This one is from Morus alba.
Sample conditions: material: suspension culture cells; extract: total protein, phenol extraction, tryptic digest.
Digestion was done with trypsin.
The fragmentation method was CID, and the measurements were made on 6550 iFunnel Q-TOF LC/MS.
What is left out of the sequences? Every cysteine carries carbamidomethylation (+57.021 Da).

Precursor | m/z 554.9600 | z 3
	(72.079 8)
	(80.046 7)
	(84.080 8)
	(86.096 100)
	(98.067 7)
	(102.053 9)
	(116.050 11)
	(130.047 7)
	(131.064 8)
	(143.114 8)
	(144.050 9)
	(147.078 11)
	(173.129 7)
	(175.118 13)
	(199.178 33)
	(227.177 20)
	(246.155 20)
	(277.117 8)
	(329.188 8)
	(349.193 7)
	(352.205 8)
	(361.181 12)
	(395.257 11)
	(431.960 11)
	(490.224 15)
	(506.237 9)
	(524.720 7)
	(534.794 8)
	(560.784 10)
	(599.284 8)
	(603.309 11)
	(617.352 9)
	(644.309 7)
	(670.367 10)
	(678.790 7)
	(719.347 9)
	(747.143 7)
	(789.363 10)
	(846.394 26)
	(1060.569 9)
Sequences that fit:
#1 ILVYGASLGGEIEDAR	confident, 99%
Modifications: none; Molecular formula: C73H119N19O25; Precursor mass error: -2.6 ppm; Explained intensity: 54%; Bond coverage: 8 of 15; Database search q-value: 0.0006
Ions assigned: 86.10 [Imm-L/I], 199.18 [a2], 846.39 [y8], 246.16 [y2], 227.18 [b2], 490.22 [y4], 175.12 [y1], 361.18 [y3], 603.31 [y5], 789.36 [y7], 1060.57 [b11], 72.08 [Imm-V]